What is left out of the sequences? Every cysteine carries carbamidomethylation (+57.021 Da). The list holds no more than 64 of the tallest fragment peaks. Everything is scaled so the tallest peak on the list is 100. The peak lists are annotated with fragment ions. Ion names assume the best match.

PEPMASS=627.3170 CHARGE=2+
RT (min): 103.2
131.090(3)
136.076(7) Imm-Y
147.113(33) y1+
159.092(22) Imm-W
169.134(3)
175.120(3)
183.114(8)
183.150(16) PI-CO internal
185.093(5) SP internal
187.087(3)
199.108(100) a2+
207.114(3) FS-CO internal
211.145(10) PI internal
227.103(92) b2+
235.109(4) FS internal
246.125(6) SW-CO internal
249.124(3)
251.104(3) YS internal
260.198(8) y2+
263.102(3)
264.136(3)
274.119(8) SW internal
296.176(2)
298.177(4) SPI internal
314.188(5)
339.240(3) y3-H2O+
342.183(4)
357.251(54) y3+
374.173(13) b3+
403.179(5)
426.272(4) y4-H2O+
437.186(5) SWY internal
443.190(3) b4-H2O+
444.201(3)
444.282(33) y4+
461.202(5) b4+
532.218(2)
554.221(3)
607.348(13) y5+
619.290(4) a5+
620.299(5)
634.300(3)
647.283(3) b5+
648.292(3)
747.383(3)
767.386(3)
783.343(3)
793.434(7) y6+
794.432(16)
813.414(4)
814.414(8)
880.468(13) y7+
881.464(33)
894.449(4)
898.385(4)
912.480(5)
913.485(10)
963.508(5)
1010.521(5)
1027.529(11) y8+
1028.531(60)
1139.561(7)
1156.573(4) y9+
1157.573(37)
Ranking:
- PEFSWYSPIK (confident, 99%)
PTMs: none | Calculated monoisotopic mass: 1252.6128 Da | Precursor error: +5.3 ppm | Share of listed intensity explained: 65% | Bond coverage: 9 of 9 | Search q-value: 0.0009 | Measured neutral mass: 1252.619 Da | Specificity: one end was not made by the enzyme | Order not fixed by the main ion series: none

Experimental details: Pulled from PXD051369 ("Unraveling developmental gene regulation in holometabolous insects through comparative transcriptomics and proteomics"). Species sampled: Bombyx mori. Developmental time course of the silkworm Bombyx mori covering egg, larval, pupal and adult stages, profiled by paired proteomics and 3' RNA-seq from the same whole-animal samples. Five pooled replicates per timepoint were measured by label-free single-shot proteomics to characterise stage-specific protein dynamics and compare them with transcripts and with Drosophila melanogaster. Sample details: material: whole animal; time: pupa, day 3 post-pupation; stage: pupa. The protease here was trypsin. The instrument was Orbitrap Exploris 480, and the fragmentation method was HCD.